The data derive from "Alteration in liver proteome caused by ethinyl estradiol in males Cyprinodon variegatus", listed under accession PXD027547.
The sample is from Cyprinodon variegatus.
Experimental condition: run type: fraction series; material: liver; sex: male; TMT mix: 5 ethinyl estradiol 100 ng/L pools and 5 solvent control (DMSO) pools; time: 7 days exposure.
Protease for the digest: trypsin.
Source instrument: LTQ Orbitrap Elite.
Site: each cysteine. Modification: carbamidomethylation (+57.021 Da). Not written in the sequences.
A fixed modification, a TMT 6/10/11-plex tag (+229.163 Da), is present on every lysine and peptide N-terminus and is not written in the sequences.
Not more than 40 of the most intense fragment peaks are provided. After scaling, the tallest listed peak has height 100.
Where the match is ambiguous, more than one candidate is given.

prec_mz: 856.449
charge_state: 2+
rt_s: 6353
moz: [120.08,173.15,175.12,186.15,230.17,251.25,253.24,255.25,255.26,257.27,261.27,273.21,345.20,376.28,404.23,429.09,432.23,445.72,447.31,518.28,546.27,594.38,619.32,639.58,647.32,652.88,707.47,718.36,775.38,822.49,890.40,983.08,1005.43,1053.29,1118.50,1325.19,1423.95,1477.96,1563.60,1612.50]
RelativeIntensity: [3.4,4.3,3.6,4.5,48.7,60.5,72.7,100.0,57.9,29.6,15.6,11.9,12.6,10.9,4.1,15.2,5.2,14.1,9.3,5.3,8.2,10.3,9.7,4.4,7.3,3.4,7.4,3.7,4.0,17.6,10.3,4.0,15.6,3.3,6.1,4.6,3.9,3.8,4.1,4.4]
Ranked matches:
  DSNTAGN[Deamidated]DIFAK, 99%
Modifications: deamidation on N7
Formula: C68[13C]8H120N16[15N]2O26
Calculated monoisotopic mass: 1710.8830 Da
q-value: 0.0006
Precursor neutral mass: 1710.883 Da
Stretches of unproven order: none
Marked peaks: 120.08 (immonium F) | 230.17 (whole tag) | 345.20 (b1) | 376.28 (y1) | 404.23 (a2) | 432.23 (b2) | 447.31 (y2) | 518.28 (a3) | 546.27 (b3) | 594.38 (y3) | 619.32 (a4) | 647.32 (b4) | 707.47 (y4) | 718.36 (b5) | 775.38 (b6) | 822.49 (y5) | 890.40 (b7) | 1005.43 (b8)